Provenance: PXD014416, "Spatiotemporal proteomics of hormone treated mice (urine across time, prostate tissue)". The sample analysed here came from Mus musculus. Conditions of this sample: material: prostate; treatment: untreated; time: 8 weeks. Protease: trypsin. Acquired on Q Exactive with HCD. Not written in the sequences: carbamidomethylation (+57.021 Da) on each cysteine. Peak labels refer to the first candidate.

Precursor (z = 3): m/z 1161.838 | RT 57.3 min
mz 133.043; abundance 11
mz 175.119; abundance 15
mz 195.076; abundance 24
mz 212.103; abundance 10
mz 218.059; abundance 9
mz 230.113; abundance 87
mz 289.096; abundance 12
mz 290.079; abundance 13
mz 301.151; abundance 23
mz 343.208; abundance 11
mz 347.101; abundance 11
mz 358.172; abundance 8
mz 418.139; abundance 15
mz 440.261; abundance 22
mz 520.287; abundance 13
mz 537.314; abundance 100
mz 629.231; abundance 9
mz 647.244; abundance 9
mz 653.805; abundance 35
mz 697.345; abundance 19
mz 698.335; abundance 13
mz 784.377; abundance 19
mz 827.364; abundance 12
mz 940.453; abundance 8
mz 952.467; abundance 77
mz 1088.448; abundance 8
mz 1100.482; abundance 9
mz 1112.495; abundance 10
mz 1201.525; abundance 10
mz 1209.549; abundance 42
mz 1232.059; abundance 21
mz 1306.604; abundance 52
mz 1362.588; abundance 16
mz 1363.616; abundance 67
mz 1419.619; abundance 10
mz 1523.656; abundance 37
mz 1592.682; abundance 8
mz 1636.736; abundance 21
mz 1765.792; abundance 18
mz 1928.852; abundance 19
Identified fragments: y1 175.119, y3 343.208, y4 440.261, y5 537.314, y6 697.345, y7 784.377, y9 952.467, y10 1112.495, y11 1209.549, y12 1306.604, y12²⁺ 653.805, y13 1363.616, y14 1523.656, y15 1636.736, y16 1765.792, y17 1928.852, y22²⁺ 1232.059, y24²⁺ 1362.588, b2 230.113, b3 301.151, b4 358.172, b6 647.244, y5-NH3 520.287, b2-H2O 212.103, b6-H2O 629.231, GC internal 218.059, AGC internal 289.096, CE internal 290.079, GCE internal 347.101, AGCE internal 418.139, imm(C(cam)) 133.043
Rank 1: TQAGCEITCPVNSHYELCGPPCPASCPPPAR [almost certain, 99%]
Modifications: only the fixed ones
Molecular formula: C144H223N43O48S5
Monoisotopic mass: 3482.4934 Da
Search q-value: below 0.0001
Precursor neutral mass: 3482.492 Da
Order not fixed by the main ion series: T1-Q2, C5-E6, T8-C9, P10-H14, P23-A24, P29-A30